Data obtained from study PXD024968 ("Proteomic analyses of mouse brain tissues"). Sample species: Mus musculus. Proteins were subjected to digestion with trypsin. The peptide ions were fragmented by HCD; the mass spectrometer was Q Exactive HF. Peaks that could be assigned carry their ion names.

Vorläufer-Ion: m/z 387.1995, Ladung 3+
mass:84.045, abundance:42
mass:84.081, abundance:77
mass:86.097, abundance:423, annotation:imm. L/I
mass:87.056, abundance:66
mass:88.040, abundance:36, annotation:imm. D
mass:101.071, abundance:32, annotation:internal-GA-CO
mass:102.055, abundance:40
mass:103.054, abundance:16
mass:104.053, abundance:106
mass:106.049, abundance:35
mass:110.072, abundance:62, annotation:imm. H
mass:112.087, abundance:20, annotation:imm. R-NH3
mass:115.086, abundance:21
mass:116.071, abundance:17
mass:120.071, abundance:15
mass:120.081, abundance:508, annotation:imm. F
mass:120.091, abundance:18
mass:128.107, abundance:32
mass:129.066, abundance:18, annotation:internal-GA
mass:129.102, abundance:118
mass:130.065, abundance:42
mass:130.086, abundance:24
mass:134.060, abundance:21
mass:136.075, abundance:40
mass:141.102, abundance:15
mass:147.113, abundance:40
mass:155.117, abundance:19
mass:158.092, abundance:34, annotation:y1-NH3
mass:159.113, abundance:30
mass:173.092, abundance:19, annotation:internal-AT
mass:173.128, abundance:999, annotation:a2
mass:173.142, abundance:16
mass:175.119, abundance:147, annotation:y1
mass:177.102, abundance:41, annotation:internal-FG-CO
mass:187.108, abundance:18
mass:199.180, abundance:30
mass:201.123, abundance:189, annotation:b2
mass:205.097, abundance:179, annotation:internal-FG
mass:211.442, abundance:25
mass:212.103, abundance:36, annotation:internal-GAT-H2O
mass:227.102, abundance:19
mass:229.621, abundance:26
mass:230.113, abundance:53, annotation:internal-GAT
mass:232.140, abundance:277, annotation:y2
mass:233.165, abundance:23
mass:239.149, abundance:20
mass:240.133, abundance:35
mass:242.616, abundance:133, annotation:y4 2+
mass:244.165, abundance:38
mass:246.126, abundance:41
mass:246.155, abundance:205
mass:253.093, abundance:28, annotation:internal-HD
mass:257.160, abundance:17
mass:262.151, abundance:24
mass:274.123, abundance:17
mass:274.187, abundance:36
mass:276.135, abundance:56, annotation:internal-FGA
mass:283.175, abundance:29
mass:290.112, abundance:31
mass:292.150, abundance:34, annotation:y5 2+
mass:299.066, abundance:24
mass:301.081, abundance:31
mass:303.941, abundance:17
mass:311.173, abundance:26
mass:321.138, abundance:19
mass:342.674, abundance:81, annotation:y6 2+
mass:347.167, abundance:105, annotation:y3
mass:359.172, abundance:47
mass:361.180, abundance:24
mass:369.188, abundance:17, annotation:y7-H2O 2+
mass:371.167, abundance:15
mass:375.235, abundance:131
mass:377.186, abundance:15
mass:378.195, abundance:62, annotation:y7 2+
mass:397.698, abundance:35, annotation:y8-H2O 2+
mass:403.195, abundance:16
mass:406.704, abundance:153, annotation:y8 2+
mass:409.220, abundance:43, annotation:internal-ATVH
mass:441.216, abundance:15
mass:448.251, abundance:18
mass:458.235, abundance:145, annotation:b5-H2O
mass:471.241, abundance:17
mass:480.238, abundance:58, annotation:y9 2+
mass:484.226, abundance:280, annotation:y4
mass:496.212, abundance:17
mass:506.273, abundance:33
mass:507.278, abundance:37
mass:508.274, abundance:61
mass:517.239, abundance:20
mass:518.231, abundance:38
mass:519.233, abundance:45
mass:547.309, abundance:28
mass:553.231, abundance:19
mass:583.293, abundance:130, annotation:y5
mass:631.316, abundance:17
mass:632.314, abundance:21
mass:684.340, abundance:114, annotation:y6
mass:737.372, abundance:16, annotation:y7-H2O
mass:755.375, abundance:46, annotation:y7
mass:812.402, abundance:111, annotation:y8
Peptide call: SLFGATVHDGR
Estimated probability: 0.99
Competing matches: none in contention
Monoisotopic mass: 1158.5782 Da | Precursor error: -1.3 ppm | Matched intensity: 68% | Bonds covered: 9 of 10 | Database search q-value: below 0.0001 | Source protein: Kelch-like protein 40 (Klhl40, Q9D783) | Position in protein: 501-511 | Protein's organism: Mus musculus